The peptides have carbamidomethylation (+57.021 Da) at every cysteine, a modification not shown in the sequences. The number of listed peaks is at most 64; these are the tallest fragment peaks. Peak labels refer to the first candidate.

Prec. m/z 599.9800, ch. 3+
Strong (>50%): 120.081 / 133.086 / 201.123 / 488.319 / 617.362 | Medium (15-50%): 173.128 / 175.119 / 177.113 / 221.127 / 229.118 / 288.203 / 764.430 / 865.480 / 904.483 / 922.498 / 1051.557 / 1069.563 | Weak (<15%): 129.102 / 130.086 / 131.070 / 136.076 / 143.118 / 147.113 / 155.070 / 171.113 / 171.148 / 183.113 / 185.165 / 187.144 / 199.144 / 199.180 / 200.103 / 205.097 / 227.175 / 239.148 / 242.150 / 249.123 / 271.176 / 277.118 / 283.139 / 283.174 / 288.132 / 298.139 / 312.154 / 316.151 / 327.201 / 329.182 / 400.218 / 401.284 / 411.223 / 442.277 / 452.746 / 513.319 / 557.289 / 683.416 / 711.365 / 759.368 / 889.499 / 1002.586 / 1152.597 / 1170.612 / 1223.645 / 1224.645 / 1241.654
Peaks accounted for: {"120.081": "Imm-F", "175.119": "y1", "199.180": "internal IL-CO", "200.103": "internal QA", "201.123": "a2", "205.097": "internal FG", "221.127": "internal TF-CO", "227.175": "internal IL", "229.118": "b2", "242.150": "internal LQ", "249.123": "internal TF", "271.176": "y2-NH3", "277.118": "internal FE", "288.203": "y2", "298.139": "b3-H2O", "316.151": "b3", "329.182": "internal SLQ", "400.218": "internal SLQA", "401.284": "y3", "411.223": "b4-H2O", "452.746": "y8-H2O 2+", "488.319": "y4", "557.289": "b5", "617.362": "y5", "711.365": "b7-H2O", "764.430": "y6", "865.480": "y7", "904.483": "y8-H2O", "922.498": "y8", "1051.557": "y9-H2O", "1069.563": "y9", "1152.597": "y10-H2O", "1170.612": "y10", "1223.645": "y11-H2O", "1224.645": "y11-H2O isotope", "1241.654": "y11"}
Leading candidate: VQ[+0.9840]SLQATFGTFESILR (confidence 99%)
Modifications: deamidation on Q2
Molecular formula: C81H128N20O26
Mass error: -7.1 ppm
Matched intensity: 71%
Backbone bonds with an ion: 13 of 15
Protein: Cytoskeleton-associated protein 4 (CKAP4, Q07065)
Neutral mass: 1796.918 Da
Order not shown by the fragments: V1-Q2, L4-Q5

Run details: The sample was sourced from Homo sapiens. Sample details: run type: fraction series; strain: HEK293; material: cells; dose: 250 µg peptide; fraction: 05. Proteolysis was carried out with trypsin. Fragmentation | HCD.